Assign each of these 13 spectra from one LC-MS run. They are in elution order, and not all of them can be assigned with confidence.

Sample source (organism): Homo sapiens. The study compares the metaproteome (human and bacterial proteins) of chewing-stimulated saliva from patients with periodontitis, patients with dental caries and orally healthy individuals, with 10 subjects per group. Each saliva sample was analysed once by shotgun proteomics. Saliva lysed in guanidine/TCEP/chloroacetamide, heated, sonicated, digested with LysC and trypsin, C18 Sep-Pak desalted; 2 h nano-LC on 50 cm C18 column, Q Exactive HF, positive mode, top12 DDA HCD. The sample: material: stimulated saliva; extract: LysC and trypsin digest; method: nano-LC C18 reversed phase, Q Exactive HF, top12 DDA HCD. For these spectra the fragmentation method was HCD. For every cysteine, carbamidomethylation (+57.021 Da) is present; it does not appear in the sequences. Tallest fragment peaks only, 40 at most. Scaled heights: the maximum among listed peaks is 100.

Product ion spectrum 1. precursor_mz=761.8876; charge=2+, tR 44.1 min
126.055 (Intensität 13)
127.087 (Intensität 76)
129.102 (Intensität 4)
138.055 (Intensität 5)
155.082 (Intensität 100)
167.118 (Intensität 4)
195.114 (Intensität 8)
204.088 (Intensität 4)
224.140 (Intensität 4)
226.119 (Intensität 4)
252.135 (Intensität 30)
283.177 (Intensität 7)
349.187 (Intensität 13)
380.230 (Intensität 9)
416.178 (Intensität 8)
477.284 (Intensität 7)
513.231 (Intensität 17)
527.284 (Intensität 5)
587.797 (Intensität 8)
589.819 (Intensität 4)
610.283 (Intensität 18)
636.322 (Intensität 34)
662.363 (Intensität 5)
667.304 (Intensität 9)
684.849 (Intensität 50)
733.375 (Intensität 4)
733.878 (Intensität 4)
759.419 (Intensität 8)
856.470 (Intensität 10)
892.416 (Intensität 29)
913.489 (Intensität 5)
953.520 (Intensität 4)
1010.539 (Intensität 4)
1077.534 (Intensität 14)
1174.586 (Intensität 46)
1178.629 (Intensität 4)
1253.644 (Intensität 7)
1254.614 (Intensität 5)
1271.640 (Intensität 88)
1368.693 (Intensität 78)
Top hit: GPPPPGQPKN[Deamidated]GGQPPP (fair, 75%); or GPPPPGQPKNGGQ[Deamidated]PPP (speculative, 10%)
The doubt is over which residue is modified.
Precursor neutral mass: 1521.761 Da
Fragment matches for the first candidate:
667.30: y7
1077.53: y11
1174.59: y12
587.80: y12^2
1271.64: y13
636.32: y13^2
1368.69: y14
684.85: y14^2
733.38: y15^2
155.08: b2
252.14: b3
349.19: b4
856.47: b9
195.11: y2-18
1254.61: y13-17
127.09: a2
224.14: a3
226.12: internal-QP
733.88: y15^2 13C

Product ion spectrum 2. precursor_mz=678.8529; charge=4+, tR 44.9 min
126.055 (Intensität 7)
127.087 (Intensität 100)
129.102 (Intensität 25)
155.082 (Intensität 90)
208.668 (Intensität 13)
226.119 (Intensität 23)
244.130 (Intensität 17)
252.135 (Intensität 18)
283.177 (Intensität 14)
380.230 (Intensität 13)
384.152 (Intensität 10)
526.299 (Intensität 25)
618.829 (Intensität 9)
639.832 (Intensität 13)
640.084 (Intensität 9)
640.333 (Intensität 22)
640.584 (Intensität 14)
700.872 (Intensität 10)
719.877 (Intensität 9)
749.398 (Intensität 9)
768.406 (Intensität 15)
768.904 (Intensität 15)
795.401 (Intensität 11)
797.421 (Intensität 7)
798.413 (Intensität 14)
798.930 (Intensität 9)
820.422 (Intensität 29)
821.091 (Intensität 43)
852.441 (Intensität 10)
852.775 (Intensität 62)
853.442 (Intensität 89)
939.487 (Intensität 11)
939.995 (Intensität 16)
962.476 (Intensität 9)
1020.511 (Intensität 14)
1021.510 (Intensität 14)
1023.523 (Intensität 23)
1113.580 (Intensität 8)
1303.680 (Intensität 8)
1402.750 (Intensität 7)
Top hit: GPPPQGGN[Deamidated]KPQGPPPPGKPQGPPAQGGSK (tentative, 50%); or GPPPQ[Deamidated]GGNKPQGPPPPGKPQGPPAQGGSK (speculative, 35%); or something unlisted (speculative, 15%)
The doubt is over which residue is modified.
Protein: Basic salivary proline-rich protein 1 (PRB1, P04280)
Position in protein: 303-331
Protein's organism: Homo sapiens
Precursor neutral mass: 2711.382 Da
Fragment matches for the first candidate:
798.41: y9
1023.52: y11
1402.75: y15
798.93: y17^2
940.00: y20^2
821.09: y26^3
853.44: y27^3
640.33: y27^4
155.08: b2
252.14: b3
129.10: y1-18
127.09: a2
226.12: internal-PQ
244.13: internal-N[Deamidated]K
283.18: internal-PGK
380.23: internal-PPGK
640.58: y27^4 13C

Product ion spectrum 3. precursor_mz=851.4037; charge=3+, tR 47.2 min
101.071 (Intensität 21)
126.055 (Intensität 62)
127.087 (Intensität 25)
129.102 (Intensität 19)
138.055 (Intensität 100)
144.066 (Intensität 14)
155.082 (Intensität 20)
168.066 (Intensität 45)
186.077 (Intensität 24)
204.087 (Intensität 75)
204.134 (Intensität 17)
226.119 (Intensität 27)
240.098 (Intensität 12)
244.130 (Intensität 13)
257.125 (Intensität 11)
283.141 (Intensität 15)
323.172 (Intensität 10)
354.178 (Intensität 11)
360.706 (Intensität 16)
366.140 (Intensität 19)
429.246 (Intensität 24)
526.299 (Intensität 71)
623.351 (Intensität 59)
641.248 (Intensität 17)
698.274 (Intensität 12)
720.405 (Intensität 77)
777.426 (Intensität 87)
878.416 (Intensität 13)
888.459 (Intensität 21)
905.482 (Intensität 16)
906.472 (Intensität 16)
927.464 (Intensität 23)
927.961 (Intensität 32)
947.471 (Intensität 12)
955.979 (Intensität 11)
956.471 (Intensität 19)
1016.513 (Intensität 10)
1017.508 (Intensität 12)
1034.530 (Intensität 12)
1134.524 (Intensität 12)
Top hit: DDGPQQGPPQQGGQQQQGPPPPQGK with an M+1 precursor (tentative, 50%); or DDGPQQGPPQQGGQQQQ[Deamidated]GPPPPQGK (speculative, 20%); or DDGPQQGPPQQGGQQQ[Deamidated]QGPPPPQGK (speculative, 15%); or something unlisted (speculative, 15%)
Precursor neutral mass: 2551.189 Da (M+1 peak)
Fragment matches for the first candidate:
204.13: y2
429.25: y4
526.30: y5
623.35: y6
720.41: y7
360.71: y7^2
777.43: y8
905.48: y9
927.46: y18^2
955.98: y19^2
641.25: b6
698.27: b7
129.10: y1-18
888.46: y9-17
1016.51: y10-17
947.47: y19-17^2
127.09: internal-GP-28
155.08: internal-GP
226.12: internal-PQ
257.13: internal-QQ
283.14: internal-GPQ
323.17: internal-PPQ
354.18: internal-PQQ
101.07: immonium Q
927.96: y18^2 13C
1017.51: y10-17 13C

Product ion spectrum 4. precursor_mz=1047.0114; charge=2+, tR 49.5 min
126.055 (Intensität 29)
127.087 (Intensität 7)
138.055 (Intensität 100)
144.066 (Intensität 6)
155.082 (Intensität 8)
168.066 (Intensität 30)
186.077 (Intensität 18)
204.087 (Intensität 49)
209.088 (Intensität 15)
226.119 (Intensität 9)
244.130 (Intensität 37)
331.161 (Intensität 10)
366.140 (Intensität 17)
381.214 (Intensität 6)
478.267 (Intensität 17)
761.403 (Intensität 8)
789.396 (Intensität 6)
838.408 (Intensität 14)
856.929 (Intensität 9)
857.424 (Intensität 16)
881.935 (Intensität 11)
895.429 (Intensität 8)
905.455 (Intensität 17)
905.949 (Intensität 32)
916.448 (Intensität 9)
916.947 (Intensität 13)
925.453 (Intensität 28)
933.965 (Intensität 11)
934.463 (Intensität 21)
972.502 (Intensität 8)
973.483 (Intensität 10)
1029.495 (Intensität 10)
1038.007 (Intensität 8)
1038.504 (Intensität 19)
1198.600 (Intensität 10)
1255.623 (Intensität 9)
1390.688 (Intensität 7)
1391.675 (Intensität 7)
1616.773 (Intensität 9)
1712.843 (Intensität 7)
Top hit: PQGPPPQGGRPQ[Deamidated]GPPQGQSPQ (tentative, 45%); or PQGPPPQ[Deamidated]GGRPQGPPQGQSPQ (speculative, 35%); or PQ[Deamidated]GPPPQGGRPQGPPQGQSPQ (speculative, 15%)
The doubt is over which residue is modified.
Protein: Salivary acidic proline-rich phosphoprotein 1/2 (PRH1, P02810)
Position in protein: 146-166
Protein's organism: Homo sapiens
Precursor neutral mass: 2092.008 Da
Fragment matches for the first candidate:
244.13: y2
331.16: y3
838.41: y8
895.43: y9
1391.68: y14
1616.77: y16
857.42: y17^2
905.95: y18^2
934.46: y19^2
226.12: b2
972.50: b10
1198.60: b12
1255.62: b13
789.40: b16^2
881.94: b18^2
925.45: b19^2
916.45: b19-18^2
916.95: b19-17^2
1038.01: prec-18^2
1038.50: prec-17^2
127.09: internal-GP-28
155.08: internal-GP

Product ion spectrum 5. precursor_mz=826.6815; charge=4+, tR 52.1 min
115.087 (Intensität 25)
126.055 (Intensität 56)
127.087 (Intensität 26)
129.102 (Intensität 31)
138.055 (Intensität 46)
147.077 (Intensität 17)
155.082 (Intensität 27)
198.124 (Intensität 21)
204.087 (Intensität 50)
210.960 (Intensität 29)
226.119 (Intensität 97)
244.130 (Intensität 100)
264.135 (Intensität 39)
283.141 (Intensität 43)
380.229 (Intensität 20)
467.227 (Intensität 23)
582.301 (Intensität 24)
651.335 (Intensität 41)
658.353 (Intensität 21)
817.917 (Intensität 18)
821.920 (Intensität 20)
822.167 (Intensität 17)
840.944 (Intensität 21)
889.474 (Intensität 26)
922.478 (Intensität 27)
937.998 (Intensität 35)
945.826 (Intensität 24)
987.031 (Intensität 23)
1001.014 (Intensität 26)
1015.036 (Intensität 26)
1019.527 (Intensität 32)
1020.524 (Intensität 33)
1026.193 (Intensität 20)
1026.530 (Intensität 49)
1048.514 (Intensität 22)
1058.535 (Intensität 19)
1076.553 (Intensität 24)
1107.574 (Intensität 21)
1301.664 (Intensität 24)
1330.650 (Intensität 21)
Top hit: SRSPRSPPGKPQGPPPQGGNQPQGPPPPPGKPQ (tentative, 60%); or something unlisted (tentative, 40%)
Precursor neutral mass: 3302.697 Da
Fragment matches:
147.08: y1
244.13: y2
1015.04: y21^2
922.48: b9
226.12: y2-18
658.35: b13-17^2
822.17: prec-18^4

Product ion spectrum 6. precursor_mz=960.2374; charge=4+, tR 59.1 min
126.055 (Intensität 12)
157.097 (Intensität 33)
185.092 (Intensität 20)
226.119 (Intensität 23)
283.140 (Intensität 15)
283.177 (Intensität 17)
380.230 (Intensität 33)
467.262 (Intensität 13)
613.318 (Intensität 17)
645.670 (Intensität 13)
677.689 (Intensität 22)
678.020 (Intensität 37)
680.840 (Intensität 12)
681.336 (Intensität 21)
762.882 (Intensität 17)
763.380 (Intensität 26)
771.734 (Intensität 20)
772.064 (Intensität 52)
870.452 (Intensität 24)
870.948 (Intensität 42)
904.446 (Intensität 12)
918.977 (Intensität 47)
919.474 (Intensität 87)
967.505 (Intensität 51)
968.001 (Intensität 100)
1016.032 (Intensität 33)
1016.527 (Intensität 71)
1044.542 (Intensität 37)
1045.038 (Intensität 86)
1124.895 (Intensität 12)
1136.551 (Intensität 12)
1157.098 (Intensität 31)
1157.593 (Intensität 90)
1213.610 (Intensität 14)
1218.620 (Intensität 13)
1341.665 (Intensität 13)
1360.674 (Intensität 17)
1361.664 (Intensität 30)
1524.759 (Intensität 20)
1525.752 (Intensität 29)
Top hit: SPPGKPQGPPPQGGNQPQGPPPPPGKPQGPPQQGGN[Deamidated]RPQ (speculative, 30%); or SPPGKPQGPPPQGGNQPQGPPPPPGKPQGPPQQ[Deamidated]GGNRPQ (speculative, 25%); or SPPGKPQGPPPQGGNQPQGPPPPPGKPQGPPQ[Deamidated]QGGNRPQ (speculative, 25%); or SPPGKPQGPPPQGGNQPQGPPPPPGKPQGPPQQGGNRPQ[Deamidated] (speculative, 5%)
The doubt is over which residue is modified.
Protein: Basic salivary proline-rich protein 1 (PRB1, P04280)
Position in protein: 214-252
Protein's organism: Homo sapiens
Precursor neutral mass: 3836.920 Da
Fragment matches for the first candidate:
1136.55: y11
1361.66: y13
681.34: y13^2
870.95: y17^2
919.47: y18^2
968.00: y19^2
645.67: y19^3
1016.53: y20^2
678.02: y20^3
1045.04: y21^2
1157.59: y23^2
772.06: y23^3
1218.62: y37^3
185.09: b2
467.26: b5
613.32: b13^2
1524.76: b16
762.88: b16^2
226.12: y2-18
157.10: a2
283.14: internal-PQG
283.18: internal-PGK
380.23: internal-PPGK
763.38: b16^2 13C
1525.75: b16 13C

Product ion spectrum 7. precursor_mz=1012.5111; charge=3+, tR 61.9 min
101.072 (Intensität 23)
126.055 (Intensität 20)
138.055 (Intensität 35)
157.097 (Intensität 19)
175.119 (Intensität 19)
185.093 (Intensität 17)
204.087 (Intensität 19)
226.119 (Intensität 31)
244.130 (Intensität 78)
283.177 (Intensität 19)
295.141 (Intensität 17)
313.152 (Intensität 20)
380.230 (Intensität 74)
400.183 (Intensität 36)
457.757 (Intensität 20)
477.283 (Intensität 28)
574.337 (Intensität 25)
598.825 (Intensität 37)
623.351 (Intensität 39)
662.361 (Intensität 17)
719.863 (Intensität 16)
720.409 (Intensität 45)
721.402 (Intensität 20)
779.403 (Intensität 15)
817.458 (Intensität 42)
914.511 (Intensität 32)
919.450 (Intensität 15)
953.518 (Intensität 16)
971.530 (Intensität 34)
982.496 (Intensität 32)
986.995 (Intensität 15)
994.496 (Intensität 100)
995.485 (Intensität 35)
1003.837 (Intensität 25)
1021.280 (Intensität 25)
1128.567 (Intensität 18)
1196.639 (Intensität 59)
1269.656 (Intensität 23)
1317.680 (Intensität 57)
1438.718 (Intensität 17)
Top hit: SARSPPGKPQGPPPQGGN[Deamidated]QPQGPPPPPGKPQ (speculative, 30%); or SARSPPGKPQGPPPQGGNQ[Deamidated]PQGPPPPPGKPQ (speculative, 25%); or SARSPPGKPQGPPPQ[Deamidated]GGNQPQGPPPPPGKPQ (speculative, 20%); or SARSPPGKPQGPPPQGGNQPQGPPPPPGKPQ with an M+1 precursor (speculative, 5%); or something unlisted (speculative, 20%)
Protein: Basic salivary proline-rich protein 2 (PRB2, P02812)
Position in protein: 234-264
Protein's organism: Homo sapiens
Precursor neutral mass: 3034.511 Da
Fragment matches for the first candidate:
244.13: y2
623.35: y6
720.41: y7
817.46: y8
914.51: y9
457.76: y9^2
971.53: y10
1196.64: y12
598.83: y12^2
987.00: y20^2
1317.68: y27^2
226.12: y2-18
283.18: internal-PGK
380.23: internal-PPGK
477.28: internal-PPGKP
574.34: internal-PPPPGK
101.07: immonium Q

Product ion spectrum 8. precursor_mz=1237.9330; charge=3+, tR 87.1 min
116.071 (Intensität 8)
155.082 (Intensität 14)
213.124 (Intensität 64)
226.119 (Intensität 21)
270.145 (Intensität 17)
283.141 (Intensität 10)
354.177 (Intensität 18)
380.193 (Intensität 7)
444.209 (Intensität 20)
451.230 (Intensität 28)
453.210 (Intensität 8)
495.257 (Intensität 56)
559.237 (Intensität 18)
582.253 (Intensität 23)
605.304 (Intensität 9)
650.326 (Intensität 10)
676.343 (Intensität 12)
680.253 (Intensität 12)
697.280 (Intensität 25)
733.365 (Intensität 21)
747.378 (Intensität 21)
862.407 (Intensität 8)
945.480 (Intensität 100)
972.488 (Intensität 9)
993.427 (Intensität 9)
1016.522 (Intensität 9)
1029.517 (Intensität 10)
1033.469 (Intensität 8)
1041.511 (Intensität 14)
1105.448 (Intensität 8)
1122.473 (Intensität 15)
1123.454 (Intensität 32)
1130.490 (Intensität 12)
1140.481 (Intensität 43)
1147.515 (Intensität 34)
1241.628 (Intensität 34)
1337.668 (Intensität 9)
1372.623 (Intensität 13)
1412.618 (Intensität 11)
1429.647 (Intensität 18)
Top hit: PQGPPQQEGNNPQGPPPPAGGNPQQPQAPPAGQPQGPP with an M+1 precursor (good, 90%)
Precursor neutral mass: 3710.777 Da (M+1 peak)
Residues the ladder does not order: P1-Q2, P5-Q6, G9-N10, P12-Q13, P15-Q25, P26-Q27, P29-Q33, P34-Q35
Fragment matches:
116.07: y1
213.12: y2
270.15: y3
495.26: y5
945.48: y10
1016.52: y11
1241.63: y13
226.12: b2
283.14: b3
380.19: b4
605.30: b6
733.37: b7
862.41: b8
1033.47: b10
1147.52: b11
1372.62: b13
1429.65: b14
1130.49: b11-17
1412.62: b14-17
155.08: internal-GP
354.18: internal-PQQ
451.23: internal-PPQQ
650.33: internal-PQQPQA

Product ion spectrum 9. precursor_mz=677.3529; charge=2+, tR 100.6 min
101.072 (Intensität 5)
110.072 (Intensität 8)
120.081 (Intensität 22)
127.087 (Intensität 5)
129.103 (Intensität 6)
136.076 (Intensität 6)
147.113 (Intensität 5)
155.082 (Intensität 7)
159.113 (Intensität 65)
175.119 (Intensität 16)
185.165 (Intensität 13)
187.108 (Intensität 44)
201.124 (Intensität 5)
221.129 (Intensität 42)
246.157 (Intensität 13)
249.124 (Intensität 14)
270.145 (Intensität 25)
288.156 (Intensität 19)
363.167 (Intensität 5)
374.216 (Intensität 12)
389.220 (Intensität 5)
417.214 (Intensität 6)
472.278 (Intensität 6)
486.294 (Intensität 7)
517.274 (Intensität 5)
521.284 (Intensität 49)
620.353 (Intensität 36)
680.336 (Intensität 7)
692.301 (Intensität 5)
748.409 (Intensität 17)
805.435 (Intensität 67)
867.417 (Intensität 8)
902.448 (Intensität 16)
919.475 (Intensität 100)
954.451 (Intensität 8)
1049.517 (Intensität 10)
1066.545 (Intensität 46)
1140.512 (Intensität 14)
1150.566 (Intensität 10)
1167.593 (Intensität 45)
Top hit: SVTFNGQVFQAR (firm, 99%)
Protein: Mucin-5B (MUC5B, Q9HC84)
Position in protein: 5196-5207
Protein's organism: Homo sapiens
Precursor neutral mass: 1352.691 Da
Residues the ladder does not order: S1-V2
Fragment matches:
175.12: y1
246.16: y2
374.22: y3
521.28: y4
620.35: y5
748.41: y6
805.44: y7
919.48: y8
1066.55: y9
1167.59: y10
187.11: b2
288.16: b3
902.45: y8-17
1049.52: y9-17
1150.57: y10-17
270.15: b3-18
417.21: b4-18
159.11: a2
201.12: internal-VT
221.13: internal-TF-28
249.12: internal-TF
363.17: internal-TFN
101.07: immonium Q
120.08: immonium F

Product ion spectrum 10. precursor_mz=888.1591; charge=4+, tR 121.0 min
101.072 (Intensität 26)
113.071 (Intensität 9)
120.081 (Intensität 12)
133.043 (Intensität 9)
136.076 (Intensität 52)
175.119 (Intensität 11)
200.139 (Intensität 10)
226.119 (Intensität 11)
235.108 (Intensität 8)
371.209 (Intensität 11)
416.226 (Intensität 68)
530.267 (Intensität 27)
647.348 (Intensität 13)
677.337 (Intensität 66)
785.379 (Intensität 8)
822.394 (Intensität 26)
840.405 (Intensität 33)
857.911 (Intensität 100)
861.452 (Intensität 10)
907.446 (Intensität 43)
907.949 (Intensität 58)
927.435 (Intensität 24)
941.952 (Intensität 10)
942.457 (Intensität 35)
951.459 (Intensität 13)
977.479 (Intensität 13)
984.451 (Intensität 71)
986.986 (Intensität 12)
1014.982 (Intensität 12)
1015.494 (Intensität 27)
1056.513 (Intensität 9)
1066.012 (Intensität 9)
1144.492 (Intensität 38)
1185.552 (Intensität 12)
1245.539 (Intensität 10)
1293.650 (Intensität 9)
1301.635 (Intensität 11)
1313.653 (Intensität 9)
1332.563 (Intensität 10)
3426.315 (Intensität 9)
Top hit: RIYVDAVINHMCGNAVSAGTSSTCGSYFNPGSR with an M+1 precursor (tentative, 45%); or RIYVDAVIN[Deamidated]HMCGNAVSAGTSSTCGSYFNPGSR (speculative, 25%); or RIYVDAVINHMCGN[Deamidated]AVSAGTSSTCGSYFNPGSR (speculative, 15%)
Precursor neutral mass: 3548.607 Da (M+1 peak)
Fragment matches for the first candidate:
175.12: y1
416.23: y4
530.27: y5
677.34: y6
840.41: y7
927.44: y8
984.45: y9
1144.49: y10
1245.54: y11
1332.56: y12
647.35: b5
822.39: b14^2
857.91: b15^2
907.45: b16^2
1014.98: b19^2
941.95: b17-18^2
942.46: b17-17^2
977.48: b18-18^2
1056.51: b20-18^2
120.08: immonium F
133.04: immonium C(cam)
136.08: immonium Y
907.95: b16^2 13C

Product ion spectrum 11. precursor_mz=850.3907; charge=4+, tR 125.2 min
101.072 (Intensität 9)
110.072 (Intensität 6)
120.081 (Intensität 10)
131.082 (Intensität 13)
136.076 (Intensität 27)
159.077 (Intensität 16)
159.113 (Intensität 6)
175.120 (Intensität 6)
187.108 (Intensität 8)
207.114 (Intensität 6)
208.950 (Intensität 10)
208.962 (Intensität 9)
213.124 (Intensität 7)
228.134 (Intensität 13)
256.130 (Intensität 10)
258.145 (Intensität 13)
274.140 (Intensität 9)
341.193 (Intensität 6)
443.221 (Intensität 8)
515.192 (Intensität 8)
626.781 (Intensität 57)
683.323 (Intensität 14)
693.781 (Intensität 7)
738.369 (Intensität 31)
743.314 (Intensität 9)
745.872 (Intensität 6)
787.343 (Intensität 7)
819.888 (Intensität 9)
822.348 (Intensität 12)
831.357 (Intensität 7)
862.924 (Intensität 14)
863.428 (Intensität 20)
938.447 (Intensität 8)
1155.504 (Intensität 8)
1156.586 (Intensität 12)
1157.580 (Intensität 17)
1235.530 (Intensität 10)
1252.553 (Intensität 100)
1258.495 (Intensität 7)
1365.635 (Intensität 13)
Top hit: [Acetyl]-VQGPPERDLCGCYSVSSVLPGCAEPWNHGK (good, 90%)
Protein: Immunoglobulin heavy constant alpha 1 (IGHA1, P01876)
Position in protein: 171-200
Protein's organism: Homo sapiens
Precursor neutral mass: 3397.534 Da
Residues the ladder does not order: V1-S14, S16-V18, G21-C22, A23-E24, P25-N27, H28-K30
Fragment matches:
341.19: y3
738.37: y6
938.45: y8
1155.50: y10
1252.55: y11
626.78: y11^2
1365.64: y12
683.32: y12^2
819.89: y15^2
831.36: b14^2
187.11: y2-17
1235.53: y11-17
822.35: b14-18^2
256.13: internal-SVS-18
274.14: internal-SVS
515.19: internal-PGCAE
101.07: immonium Q
110.07: immonium H
136.08: immonium Y

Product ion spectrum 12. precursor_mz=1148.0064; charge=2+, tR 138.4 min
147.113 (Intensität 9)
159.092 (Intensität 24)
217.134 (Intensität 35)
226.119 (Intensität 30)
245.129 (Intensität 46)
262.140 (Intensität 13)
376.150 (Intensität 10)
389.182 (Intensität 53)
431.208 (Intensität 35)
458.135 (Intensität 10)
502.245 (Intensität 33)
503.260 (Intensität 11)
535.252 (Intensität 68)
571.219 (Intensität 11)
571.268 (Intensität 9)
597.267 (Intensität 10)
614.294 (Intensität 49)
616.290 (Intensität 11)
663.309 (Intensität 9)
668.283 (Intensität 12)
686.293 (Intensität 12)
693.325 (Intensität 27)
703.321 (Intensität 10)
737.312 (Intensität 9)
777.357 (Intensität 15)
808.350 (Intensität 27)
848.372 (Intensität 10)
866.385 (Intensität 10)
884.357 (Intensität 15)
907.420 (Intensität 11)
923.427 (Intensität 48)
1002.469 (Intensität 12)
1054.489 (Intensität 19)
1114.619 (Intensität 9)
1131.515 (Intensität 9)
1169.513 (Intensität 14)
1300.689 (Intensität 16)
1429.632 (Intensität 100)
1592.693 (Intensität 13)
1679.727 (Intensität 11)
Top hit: PFWANSYPYDFVDCSAIDK (firm, 99%)
Protein: Lactoperoxidase (LPO, P22079)
Position in protein: 683-701
Protein's organism: Homo sapiens
Precursor neutral mass: 2293.998 Da
Residues the ladder does not order: P1-F2, P8-Y9, C14-I17
Fragment matches:
147.11: y1
262.14: y2
693.33: y6
808.35: y7
907.42: y8
1054.49: y9
1169.51: y10
1429.63: y12
1592.69: y13
1679.73: y14
245.13: b2
431.21: b3
502.25: b4
616.29: b5
703.32: b6
866.39: b7
686.29: b6-17
848.37: b7-18
217.13: a2
376.15: internal-PYD
737.31: internal-PYDFVD
159.09: immonium W

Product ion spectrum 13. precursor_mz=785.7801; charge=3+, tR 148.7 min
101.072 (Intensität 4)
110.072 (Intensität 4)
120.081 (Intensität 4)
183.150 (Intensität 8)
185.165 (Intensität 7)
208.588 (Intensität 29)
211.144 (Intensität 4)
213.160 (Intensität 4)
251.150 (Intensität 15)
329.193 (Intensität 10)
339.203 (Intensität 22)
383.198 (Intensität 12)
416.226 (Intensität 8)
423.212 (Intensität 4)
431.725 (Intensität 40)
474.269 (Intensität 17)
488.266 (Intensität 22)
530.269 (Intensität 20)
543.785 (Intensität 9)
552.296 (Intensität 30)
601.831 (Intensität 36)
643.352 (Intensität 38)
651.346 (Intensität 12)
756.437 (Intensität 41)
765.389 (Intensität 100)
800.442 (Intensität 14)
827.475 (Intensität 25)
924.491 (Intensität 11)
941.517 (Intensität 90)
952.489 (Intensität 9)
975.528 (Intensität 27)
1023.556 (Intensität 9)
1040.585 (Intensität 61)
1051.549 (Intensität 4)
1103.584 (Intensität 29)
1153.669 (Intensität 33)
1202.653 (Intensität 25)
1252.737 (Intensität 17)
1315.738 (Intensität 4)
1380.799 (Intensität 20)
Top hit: HLLTGENPLQVLVNAIINSGPR (firm, 99%)
Protein: Small ribosomal subunit protein uS7 (RPS5, P46782)
Position in protein: 101-122
Protein's organism: Homo sapiens
Precursor neutral mass: 2354.318 Da
Residues the ladder does not order: H1-L2, L3-E6, G20-R22
Fragment matches:
329.19: y3
416.23: y4
530.27: y5
643.35: y6
756.44: y7
827.48: y8
941.52: y9
1040.59: y10
1153.67: y11
1252.74: y12
1380.80: y13
251.15: b2
651.35: b6
765.39: b7
383.20: b7^2
431.73: b8^2
975.53: b9
488.27: b9^2
1103.58: b10
552.30: b10^2
1202.65: b11
601.83: b11^2
1315.74: b12
800.44: b15^2
924.49: y9-17
1023.56: y10-17
423.21: b8-17^2
543.79: b10-17^2
183.15: internal-PL-28
185.17: internal-VL-28
211.14: internal-PL
213.16: internal-VL
339.20: internal-PLQ
101.07: immonium Q
110.07: immonium H